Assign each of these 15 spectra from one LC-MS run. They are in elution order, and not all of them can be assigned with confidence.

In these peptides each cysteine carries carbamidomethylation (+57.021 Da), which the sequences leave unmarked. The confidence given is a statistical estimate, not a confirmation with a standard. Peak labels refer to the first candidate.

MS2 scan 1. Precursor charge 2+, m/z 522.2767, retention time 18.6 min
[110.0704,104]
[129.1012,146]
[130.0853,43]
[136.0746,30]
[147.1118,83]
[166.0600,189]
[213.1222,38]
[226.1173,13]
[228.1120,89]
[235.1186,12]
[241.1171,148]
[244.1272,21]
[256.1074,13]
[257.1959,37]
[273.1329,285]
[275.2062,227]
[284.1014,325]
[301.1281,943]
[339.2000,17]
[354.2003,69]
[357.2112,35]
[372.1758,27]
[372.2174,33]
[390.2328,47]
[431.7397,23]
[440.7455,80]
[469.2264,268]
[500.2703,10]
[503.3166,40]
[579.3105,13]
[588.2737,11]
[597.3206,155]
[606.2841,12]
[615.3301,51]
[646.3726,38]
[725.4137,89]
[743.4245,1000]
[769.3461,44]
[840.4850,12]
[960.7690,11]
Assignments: {"y1": 147.1118, "y2": 275.2062, "y3": 390.2328, "y4": 503.3166, "y5": 646.3726, "y6": 743.4245, "y6²⁺": 372.2174, "y7²⁺": 440.7455, "b2": 301.1281, "b6": 769.3461, "y1-H2O": 129.1012, "y1-NH3": 130.0853, "y2-H2O": 257.1959, "y6-H2O": 725.4137, "y7-H2O²⁺": 431.7397, "a2": 273.1329, "int PE[Methyl]-CO": 213.1222, "int HP": 235.1186, "int PE[Methyl]": 241.1171, "int DK": 244.1272, "int PE[Methyl]L": 354.2003, "int LDK": 357.2112, "int E[Methyl]LD": 372.1758, "int PE[Methyl]LD": 469.2264, "int E[Methyl]LDK": 500.2703, "int PE[Methyl]LDK": 597.3206, "imm(H)": 110.0704, "imm(Y)": 136.0746}
Peptide call: YHPE[Methyl]LDKK - 90%

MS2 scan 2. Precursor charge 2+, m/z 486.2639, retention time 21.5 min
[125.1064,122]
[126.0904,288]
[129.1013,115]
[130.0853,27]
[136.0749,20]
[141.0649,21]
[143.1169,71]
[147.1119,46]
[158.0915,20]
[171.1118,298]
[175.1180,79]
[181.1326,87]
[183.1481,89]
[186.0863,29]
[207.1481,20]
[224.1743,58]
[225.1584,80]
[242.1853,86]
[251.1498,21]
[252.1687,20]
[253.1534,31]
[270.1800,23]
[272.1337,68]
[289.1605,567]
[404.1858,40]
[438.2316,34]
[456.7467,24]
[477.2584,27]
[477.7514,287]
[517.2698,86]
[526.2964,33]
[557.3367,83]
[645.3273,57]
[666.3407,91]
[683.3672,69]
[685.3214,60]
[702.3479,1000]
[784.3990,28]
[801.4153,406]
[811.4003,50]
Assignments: {"y1": 175.1180, "y2": 289.1605, "y3": 404.1858, "y4": 517.2698, "y5": 645.3273, "y6": 702.3479, "y7": 801.4153, "b1": 171.1118, "b2": 270.1800, "b6": 683.3672, "y1-NH3": 158.0915, "y2-NH3": 272.1337, "y6-NH3": 685.3214, "b2-H2O": 252.1687, "b2-NH3": 253.1534, "b4-NH3": 438.2316, "b6-NH3": 666.3407, "a1": 143.1169, "a2": 242.1853, "parent-H2O²⁺": 477.2584, "parent-NH3²⁺": 477.7514, "int GQ": 186.0863}
Peptide call: [Acetyl]-KVGQIDNR - 90%

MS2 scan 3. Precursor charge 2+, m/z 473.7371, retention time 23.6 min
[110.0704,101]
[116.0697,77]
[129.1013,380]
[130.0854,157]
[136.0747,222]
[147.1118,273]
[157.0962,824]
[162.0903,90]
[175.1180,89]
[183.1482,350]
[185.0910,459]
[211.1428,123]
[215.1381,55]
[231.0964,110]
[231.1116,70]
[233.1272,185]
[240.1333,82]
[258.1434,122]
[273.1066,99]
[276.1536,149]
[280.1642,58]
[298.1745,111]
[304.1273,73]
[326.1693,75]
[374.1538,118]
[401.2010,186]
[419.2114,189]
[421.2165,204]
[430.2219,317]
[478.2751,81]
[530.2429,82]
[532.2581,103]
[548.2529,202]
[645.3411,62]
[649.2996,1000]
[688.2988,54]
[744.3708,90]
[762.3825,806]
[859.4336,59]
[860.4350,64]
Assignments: {"y1": 147.1118, "y2": 276.1536, "y3": 419.2114, "y4": 548.2529, "y5": 649.2996, "y6": 762.3825, "y7": 859.4336, "y7²⁺": 430.2219, "b2": 185.0910, "b3": 298.1745, "y1-H2O": 129.1013, "y1-NH3": 130.0854, "y2-H2O": 258.1434, "y3-H2O": 401.2010, "y4-H2O": 530.2429, "y6-H2O": 744.3708, "y7-H2O²⁺": 421.2165, "b3-H2O": 280.1642, "a2": 157.0962, "int PL-CO": 183.1482, "int PL": 211.1428, "int LT": 215.1381, "int TE": 231.0964, "int EE[Methyl]": 273.1066, "int TEE[Methyl]": 374.1538, "y7 M+1": 860.4350}
Peptide call: SPLTEE[Methyl]EK - 90%

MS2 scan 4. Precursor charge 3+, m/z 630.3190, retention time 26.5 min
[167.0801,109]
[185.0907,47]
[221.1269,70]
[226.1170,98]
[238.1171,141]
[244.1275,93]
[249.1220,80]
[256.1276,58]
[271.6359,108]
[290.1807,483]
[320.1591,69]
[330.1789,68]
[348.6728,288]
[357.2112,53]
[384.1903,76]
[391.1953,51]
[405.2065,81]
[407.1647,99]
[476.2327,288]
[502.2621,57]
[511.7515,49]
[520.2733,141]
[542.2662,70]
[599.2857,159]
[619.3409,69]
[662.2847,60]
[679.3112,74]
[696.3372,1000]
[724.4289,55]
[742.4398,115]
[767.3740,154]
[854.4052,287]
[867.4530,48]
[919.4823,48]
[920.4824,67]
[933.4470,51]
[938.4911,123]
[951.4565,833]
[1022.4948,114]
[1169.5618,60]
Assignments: {"y2": 290.1807, "y3": 405.2065, "y4": 542.2662, "y4²⁺": 271.6359, "y5": 599.2857, "y6": 696.3372, "y6²⁺": 348.6728, "y7": 767.3740, "y7²⁺": 384.1903, "y8": 854.4052, "y9": 951.4565, "y9²⁺": 476.2327, "y10": 1022.4948, "y10²⁺": 511.7515, "y11": 1169.5618, "b3": 357.2112, "b4": 520.2733, "b5": 619.3409, "b7": 867.4530, "b8": 938.4911, "y6-NH3": 679.3112, "y9-H2O": 933.4470, "b4-H2O": 502.2621, "b8-H2O": 920.4824, "int PS-H2O": 167.0801, "int PS": 185.0907, "int TF-CO": 221.1269, "int APG": 226.1170, "int APS-H2O": 238.1171, "int DK": 244.1275, "int TF": 249.1220, "int APS": 256.1276, "int TFA": 320.1591, "int PGHD": 407.1647}
Peptide call: IDKYVTFAPSAPGHDSR[Dimethyl] - 90%

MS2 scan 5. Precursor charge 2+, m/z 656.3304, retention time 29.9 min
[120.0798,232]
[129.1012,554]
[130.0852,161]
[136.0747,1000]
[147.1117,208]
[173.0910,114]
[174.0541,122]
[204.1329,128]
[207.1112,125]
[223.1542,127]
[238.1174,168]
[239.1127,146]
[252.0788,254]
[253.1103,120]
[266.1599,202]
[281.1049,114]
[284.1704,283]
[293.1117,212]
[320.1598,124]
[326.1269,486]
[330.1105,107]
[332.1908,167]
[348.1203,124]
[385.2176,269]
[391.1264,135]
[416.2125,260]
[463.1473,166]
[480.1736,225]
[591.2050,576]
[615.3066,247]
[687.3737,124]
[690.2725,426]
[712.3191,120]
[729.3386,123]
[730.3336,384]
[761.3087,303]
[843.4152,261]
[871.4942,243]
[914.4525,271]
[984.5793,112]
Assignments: {"y1": 147.1117, "b6": 729.3386, "y1-H2O": 129.1012, "y1-NH3": 130.0852, "y2-NH3": 320.1598, "b6-NH3": 712.3191, "imm(F)": 120.0798}
Peptide call: KEELNDVFW[Trp->Kynurenin]K - 35%

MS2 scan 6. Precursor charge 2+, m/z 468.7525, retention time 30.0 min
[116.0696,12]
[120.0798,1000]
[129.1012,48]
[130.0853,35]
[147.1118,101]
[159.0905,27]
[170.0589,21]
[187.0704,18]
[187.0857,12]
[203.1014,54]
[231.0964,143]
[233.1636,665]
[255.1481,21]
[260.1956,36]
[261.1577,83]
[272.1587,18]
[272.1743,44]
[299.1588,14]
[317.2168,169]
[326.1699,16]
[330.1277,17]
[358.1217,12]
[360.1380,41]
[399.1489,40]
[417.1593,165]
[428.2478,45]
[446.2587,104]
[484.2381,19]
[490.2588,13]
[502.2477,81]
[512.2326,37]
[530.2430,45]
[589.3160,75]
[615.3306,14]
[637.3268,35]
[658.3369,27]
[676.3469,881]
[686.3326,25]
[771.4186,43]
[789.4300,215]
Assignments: {"y1": 147.1118, "y2": 260.1956, "y3": 317.2168, "y4": 446.2587, "y5": 589.3160, "y6": 676.3469, "y7": 789.4300, "b2": 261.1577, "y1-H2O": 129.1012, "y1-NH3": 130.0853, "y4-H2O": 428.2478, "y6-H2O": 658.3369, "y7-H2O": 771.4186, "a2": 233.1636, "int EG": 187.0704, "int SE[Methyl]-CO": 203.1014, "int SE[Methyl]": 231.0964, "int E[Methyl]EG": 330.1277, "int SE[Methyl]E": 360.1380, "int SE[Methyl]EG": 417.1593, "imm(F)": 120.0798}
Peptide call: FLSE[Methyl]EGIK - 90%

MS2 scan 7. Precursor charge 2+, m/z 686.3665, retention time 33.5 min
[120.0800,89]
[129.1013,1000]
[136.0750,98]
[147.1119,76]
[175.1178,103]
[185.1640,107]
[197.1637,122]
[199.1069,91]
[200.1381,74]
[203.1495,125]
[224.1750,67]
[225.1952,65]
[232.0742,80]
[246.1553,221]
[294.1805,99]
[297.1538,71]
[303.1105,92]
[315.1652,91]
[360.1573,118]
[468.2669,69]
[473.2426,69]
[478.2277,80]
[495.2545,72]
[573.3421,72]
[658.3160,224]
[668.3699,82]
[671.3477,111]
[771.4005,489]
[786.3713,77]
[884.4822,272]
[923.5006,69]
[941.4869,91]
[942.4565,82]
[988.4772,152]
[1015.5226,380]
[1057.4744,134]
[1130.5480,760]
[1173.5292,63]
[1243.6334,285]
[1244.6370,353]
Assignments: {"y1": 203.1495, "y3": 495.2545, "y4": 658.3160, "y5": 771.4005, "y6": 884.4822, "y7": 1015.5226, "y8": 1130.5480, "y9": 1243.6334, "y2-NH3": 315.1652, "y3-NH3": 478.2277, "b2-H2O": 224.1750, "int LDM": 360.1573, "int LDMI": 473.2426, "imm(Y)": 136.0750, "y9 M+1": 1244.6370}
Peptide call: KLDMIIYYER[Dimethyl] - 90%

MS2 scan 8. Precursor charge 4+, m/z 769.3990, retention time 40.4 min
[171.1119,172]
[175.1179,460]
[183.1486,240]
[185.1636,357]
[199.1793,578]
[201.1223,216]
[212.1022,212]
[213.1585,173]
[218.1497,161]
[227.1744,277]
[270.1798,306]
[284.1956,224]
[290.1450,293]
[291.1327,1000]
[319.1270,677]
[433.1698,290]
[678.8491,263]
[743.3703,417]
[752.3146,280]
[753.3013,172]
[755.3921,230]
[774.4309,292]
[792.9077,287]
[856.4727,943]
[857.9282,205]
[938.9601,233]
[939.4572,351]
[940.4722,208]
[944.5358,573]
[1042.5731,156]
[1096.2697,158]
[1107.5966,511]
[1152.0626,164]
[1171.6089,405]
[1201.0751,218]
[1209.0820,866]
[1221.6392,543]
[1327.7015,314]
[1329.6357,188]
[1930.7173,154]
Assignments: {"y1": 175.1179, "y2": 290.1450, "y11²⁺": 678.8491, "y12²⁺": 743.3703, "y13²⁺": 792.9077, "y15²⁺": 938.9601, "y20²⁺": 1209.0820, "b2": 227.1744, "b3": 284.1956, "a2": 199.1793, "y15²⁺ M+1": 939.4572}
Peptide call: LLGFVKPNVTEYEVEAELAHEFIRN[Deamidated]R - 90%

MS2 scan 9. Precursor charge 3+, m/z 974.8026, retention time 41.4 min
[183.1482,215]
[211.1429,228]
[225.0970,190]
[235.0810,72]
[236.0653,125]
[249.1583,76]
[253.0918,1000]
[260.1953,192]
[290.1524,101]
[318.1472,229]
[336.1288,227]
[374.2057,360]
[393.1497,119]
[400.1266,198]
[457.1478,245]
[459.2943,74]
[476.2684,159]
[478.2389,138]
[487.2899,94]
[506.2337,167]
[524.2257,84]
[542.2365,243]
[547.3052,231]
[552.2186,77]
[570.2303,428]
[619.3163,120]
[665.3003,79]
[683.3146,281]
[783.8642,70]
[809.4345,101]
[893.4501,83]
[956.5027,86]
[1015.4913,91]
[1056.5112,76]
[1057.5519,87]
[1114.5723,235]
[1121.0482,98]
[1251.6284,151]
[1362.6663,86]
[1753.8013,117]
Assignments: {"y2": 260.1953, "y4": 476.2684, "y5": 547.3052, "y7": 809.4345, "y8": 956.5027, "y9": 1057.5519, "y10": 1114.5723, "y11": 1251.6284, "y15": 1753.8013, "b2": 253.0918, "b3": 400.1266, "b4": 457.1478, "b5": 570.2303, "b6": 683.3146, "b8": 893.4501, "b9": 1056.5112, "y12-NH3": 1362.6663, "b2-H2O": 235.0810, "b3-CH4SO": 336.1288, "b4-CH4SO": 393.1497, "b5-CH4SO": 506.2337, "b5-H2O": 552.2186, "b6-CH4SO": 619.3163, "b6-H2O": 665.3003, "a2": 225.0970, "a5": 542.2365, "int IP-CO": 183.1482, "int IP": 211.1429, "int M[Oxidation]GI": 318.1472, "int PLY": 374.2057, "int IPLY": 487.2899}
Peptide call: DHM[Oxidation]GIIPLYIGW[Oxidation]DQHGTFYVASELK - 70%

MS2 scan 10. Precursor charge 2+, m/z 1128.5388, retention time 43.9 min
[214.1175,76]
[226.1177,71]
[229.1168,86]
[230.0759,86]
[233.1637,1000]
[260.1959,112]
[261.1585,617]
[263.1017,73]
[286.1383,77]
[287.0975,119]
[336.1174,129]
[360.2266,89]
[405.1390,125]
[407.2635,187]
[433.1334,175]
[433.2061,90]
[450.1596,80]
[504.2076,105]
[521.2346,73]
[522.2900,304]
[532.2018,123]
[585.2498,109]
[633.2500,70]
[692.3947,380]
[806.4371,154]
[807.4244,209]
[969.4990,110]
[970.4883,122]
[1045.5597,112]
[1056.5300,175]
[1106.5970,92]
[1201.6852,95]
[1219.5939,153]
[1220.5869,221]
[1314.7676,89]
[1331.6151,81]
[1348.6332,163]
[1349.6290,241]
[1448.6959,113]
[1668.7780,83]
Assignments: {"y2": 260.1959, "y3": 407.2635, "y4": 522.2900, "y6": 692.3947, "y7": 807.4244, "y8": 970.4883, "y10": 1220.5869, "y11": 1349.6290, "y12": 1448.6959, "y14": 1668.7780, "b2": 261.1585, "b3": 360.2266, "y11-H2O": 1331.6151, "a2": 233.1637, "int VN": 214.1175, "int VE": 229.1168, "int DF": 263.1017, "int N[Deamidated]GI": 286.1383, "int YN[Deamidated]G": 336.1174, "int GIDF": 433.2061}
Peptide call: FIVNNGYVEYSYN[Deamidated]GIDFIK - 50%

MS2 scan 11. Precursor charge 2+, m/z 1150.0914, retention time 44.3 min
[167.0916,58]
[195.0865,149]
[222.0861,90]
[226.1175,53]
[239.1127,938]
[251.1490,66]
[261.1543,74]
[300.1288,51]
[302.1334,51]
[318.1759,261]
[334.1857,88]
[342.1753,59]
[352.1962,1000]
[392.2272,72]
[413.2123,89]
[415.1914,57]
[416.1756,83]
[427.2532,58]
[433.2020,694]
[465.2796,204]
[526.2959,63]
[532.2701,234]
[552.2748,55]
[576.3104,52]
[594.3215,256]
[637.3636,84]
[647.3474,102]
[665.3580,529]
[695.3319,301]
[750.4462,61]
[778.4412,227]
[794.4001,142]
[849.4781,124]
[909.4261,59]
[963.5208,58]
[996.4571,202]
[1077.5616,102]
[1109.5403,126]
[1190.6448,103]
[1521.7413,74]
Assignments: {"y2": 261.1543, "y3": 318.1759, "y4": 433.2020, "y5": 532.2701, "y6": 695.3319, "y7": 794.4001, "y8": 909.4261, "y9": 996.4571, "y10": 1109.5403, "y14": 1521.7413, "b2": 239.1127, "b3": 352.1962, "b4": 465.2796, "b5": 594.3215, "b6": 665.3580, "b7": 778.4412, "b8": 849.4781, "b9": 963.5208, "b10": 1077.5616, "b11": 1190.6448, "y4-H2O": 415.1914, "y4-NH3": 416.1756, "b3-H2O": 334.1857, "b5-H2O": 576.3104, "b6-H2O": 647.3474, "a6": 637.3636, "a7": 750.4462, "int HL": 251.1490, "int ANN": 300.1288, "int SDV": 302.1334, "int NNI": 342.1753, "int IANN": 413.2123, "int LLEA": 427.2532}
Peptide call: THLLEAIANNIISDVYVN[Deamidated]GNK - 98%

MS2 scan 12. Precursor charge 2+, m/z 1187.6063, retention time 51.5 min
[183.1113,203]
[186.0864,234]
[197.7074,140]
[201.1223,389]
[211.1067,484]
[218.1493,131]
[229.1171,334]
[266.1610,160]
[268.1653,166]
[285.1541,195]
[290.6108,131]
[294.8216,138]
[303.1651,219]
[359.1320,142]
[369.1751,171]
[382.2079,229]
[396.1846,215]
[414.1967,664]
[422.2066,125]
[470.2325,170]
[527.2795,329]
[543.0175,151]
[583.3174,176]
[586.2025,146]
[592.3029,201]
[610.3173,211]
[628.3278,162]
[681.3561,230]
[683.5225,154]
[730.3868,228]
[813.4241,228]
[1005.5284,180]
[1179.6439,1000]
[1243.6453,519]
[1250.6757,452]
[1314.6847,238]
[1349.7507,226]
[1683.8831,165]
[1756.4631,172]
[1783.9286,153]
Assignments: {"y4": 470.2325, "y5": 583.3174, "y6": 730.3868, "y11": 1243.6453, "y12": 1314.6847, "b2": 229.1171, "b4": 414.1967, "b5": 527.2795, "b6": 628.3278, "y2-H2O": 266.1610, "y7-CH4SO": 813.4241, "y11-CH4SO": 1179.6439, "y12-CH4SO": 1250.6757, "y13-CH4SO": 1349.7507, "y17-CH4SO": 1783.9286, "b2-H2O": 211.1067, "b4-H2O": 396.1846, "b6-H2O": 610.3173, "b7-H2O": 681.3561, "a2": 201.1223, "int GQ": 186.0864, "int VAP": 268.1653, "int VGQ": 285.1541}
Peptide call: [Acetyl]-SVGQITAFDVAPAVVM[Oxidation]FLGEHK - 40%

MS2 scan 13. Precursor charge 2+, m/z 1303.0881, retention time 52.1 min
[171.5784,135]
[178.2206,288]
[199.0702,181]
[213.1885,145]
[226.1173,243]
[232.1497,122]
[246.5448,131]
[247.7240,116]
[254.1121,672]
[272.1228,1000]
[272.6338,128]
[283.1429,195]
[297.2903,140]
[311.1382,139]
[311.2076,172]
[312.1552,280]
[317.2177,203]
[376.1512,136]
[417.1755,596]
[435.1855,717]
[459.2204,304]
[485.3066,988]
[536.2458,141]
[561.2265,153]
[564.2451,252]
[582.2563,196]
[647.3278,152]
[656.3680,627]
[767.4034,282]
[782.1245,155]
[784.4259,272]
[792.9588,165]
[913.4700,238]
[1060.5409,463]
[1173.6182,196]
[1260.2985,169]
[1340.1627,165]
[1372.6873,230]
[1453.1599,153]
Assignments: {"y3": 317.2177, "y5": 485.3066, "y7": 656.3680, "y8": 784.4259, "y9": 913.4700, "y10": 1060.5409, "y11": 1173.6182, "b2": 272.1228, "b3": 435.1855, "b4": 582.2563, "y8-NH3": 767.4034, "b2-H2O": 254.1121, "b3-H2O": 417.1755, "b4-H2O": 564.2451, "int PAG": 226.1173, "int YF-CO": 283.1429, "int YF": 311.1382, "int IDM[Oxidation]": 376.1512}
Peptide call: [Acetyl]-TQYFLSDCIDM[Oxidation]IFEQGNPAGIK - 40%

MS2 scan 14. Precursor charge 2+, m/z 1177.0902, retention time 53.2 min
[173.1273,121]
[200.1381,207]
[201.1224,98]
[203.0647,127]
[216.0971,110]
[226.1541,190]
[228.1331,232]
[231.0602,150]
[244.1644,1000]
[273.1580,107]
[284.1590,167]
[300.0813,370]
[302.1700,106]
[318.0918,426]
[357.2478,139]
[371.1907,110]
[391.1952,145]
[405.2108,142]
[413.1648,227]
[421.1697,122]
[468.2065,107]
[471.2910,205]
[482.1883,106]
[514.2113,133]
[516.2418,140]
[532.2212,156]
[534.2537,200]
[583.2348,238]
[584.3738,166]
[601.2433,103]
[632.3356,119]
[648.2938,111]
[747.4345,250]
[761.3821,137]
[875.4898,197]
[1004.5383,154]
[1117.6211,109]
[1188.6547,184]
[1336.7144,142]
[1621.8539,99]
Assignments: -
Peptide call: no reliable match

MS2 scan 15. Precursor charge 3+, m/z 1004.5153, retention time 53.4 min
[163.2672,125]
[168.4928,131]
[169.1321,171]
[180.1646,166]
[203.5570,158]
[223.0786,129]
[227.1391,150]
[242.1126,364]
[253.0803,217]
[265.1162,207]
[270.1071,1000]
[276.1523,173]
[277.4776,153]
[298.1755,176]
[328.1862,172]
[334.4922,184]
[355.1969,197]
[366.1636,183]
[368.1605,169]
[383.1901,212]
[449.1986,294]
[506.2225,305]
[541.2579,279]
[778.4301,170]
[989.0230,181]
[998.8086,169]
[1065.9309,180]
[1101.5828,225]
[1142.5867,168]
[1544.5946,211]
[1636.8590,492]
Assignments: {"y2": 276.1523, "y6": 778.4301, "y13": 1636.8590, "b2": 270.1071, "b3": 383.1901, "b5": 541.2579, "b2-NH3": 253.0803, "b3-NH3": 366.1636, "a2": 242.1126, "a3": 355.1969, "int TY": 265.1162}
Peptide call: [Delta:H(2)C(2)]-QDLTGLTTYDQLPVELKEYIEFIEK - 40%

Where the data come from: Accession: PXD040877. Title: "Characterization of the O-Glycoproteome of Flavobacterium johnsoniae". This sample is of Flavobacterium johnsoniae UW101 origin. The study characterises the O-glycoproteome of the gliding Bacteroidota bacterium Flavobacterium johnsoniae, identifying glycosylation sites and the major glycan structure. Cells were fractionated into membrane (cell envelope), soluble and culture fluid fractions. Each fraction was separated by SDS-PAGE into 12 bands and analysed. The sample: strain: UW101; material: soluble fraction; extract: SDS-PAGE gel bands, trypsin digest. Protein digestion was performed with trypsin. The experiment used Orbitrap Fusion Lumos as its mass spectrometer.